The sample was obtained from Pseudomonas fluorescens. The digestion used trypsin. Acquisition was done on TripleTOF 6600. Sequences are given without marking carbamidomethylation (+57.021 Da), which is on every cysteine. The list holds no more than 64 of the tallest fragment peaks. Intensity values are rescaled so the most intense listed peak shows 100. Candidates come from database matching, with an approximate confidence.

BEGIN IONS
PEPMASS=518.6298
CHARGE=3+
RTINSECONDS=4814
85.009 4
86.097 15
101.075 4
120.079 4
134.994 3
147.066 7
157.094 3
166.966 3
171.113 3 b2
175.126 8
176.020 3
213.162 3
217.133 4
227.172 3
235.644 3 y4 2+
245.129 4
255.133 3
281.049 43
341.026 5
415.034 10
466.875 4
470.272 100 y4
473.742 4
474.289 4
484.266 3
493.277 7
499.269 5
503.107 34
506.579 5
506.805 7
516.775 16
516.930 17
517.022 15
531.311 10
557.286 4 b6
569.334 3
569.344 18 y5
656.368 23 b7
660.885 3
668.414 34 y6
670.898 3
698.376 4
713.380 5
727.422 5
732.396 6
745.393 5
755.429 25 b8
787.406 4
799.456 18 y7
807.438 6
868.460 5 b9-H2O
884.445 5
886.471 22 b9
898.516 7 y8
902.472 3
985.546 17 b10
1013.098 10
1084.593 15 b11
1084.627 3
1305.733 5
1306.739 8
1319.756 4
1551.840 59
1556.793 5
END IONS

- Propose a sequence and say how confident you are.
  {"VAGVTEVVMVVPTPR": 0.99}

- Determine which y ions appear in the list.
  y4, y5, y6, y7 and y8.

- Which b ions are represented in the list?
  b2, b6, b7, b8, b9, b10 and b11.